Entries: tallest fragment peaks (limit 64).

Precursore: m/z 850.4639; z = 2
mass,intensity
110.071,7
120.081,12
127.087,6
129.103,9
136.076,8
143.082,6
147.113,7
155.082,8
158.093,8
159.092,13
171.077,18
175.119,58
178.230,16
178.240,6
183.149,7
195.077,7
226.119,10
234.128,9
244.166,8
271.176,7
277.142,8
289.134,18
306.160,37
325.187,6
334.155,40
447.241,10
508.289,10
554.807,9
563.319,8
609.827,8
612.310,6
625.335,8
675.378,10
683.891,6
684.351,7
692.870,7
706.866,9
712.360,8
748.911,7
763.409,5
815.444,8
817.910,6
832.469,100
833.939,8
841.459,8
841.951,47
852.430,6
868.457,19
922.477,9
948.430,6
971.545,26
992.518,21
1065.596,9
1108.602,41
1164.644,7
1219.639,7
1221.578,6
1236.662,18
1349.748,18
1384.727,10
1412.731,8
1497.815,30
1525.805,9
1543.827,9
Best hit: WFLQHRPQVGYIR
Conf.: high, 99%
Elemental formula: C81H118N24O17
Theoretical neutral mass: 1698.9107 Da
Precursor mass error: +1.5 ppm
Intensity explained: 71%
Cleavages seen: 9 of 12
Measured neutral mass: 1698.913 Da
Marked peaks: 110.071 = Imm-H, 120.081 = Imm-F, 136.076 = Imm-Y, 158.093 = y_1-NH3, 159.092 = Imm-W, 175.119 = y_1, 226.119 = internal-PQ, 271.176 = y_2-NH3, 306.160 = a_2, 325.187 = internal-PQV, 334.155 = b_2, 447.241 = b_3, 508.289 = y_4, 554.807 = y_9-NH3++, 563.319 = y_9++, 625.335 = b_10++, 675.378 = y_11-NH3++, 683.891 = y_11++, 706.866 = b_11++, 712.360 = b_5, 748.911 = y_12-NH3++, 763.409 = b_12++, 815.444 = y_7-NH3, 832.469 = y_7, 841.459 = prec-H2O++, 841.951 = prec-NH3++, 868.457 = b_6, 971.545 = y_8-NH3, 1108.602 = y_9-NH3, 1236.662 = y_10-NH3, 1349.748 = y_11-NH3, 1384.727 = a_11, 1412.731 = b_11, 1497.815 = a_12, 1525.805 = b_12

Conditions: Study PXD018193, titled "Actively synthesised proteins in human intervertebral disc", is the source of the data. Sample: Homo sapiens. Sample conditions: material: nucleus pulposus; clinical group: adolescent idiopathic scoliosis (young, non-degenerated); treatment: ex vivo explant culture with heavy arginine and lysine in hypoxia (1% oxygen); time: 7 days; medium: arginine- and lysine-free alpha-MEM with 10% dialysed FBS, Arg6 and Lys4. Proteins were subjected to digestion with trypsin. For these measurements the instrument was Orbitrap Fusion Lumos and fragmentation was done by HCD.